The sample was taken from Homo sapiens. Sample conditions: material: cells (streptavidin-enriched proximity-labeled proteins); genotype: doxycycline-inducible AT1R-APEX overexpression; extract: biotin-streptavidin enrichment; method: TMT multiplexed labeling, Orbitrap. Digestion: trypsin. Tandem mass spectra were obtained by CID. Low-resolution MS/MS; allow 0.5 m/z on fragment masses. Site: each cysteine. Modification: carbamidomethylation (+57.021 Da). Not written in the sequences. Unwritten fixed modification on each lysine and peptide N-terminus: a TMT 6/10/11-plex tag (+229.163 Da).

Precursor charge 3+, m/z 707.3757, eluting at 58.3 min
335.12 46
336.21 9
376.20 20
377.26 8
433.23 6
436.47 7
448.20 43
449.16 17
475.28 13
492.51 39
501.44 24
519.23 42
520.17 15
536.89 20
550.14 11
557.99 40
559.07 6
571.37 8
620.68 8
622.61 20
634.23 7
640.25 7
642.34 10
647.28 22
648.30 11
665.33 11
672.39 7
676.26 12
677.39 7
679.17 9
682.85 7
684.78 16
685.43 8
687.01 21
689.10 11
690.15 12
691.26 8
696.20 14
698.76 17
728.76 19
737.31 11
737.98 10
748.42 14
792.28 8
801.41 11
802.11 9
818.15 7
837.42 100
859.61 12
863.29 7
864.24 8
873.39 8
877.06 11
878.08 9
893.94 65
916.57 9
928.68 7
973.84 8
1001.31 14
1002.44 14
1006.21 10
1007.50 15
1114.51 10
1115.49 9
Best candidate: VTELESLLEETQAICR
Probability: 99%
Mods: only the fixed ones; Calculated mass: 2119.1034 Da; Precursor error: +0.9 ppm; Bonds covered: 8 of 15; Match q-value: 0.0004; Protein: Centrosomal protein of 85 kDa (CEP85, Q6P2H3); Protein's organism: Homo sapiens; Precursor neutral mass: 2119.105 Da
Peaks accounted for:
m/z 837.42: b13 2+
m/z 893.94: b14 2+
m/z 335.12: y2
m/z 448.20: y3
m/z 519.23: y4
m/z 557.99: b8 2+
m/z 647.28: y5
m/z 687.01: b10 2+
m/z 622.61: b9 2+
m/z 449.16: y3 isotope
m/z 520.17: y4 isotope
m/z 748.42: y6
m/z 801.41: b5 or b12 2+
m/z 648.30: y5 isotope
m/z 737.31: b11 2+
m/z 672.39: b4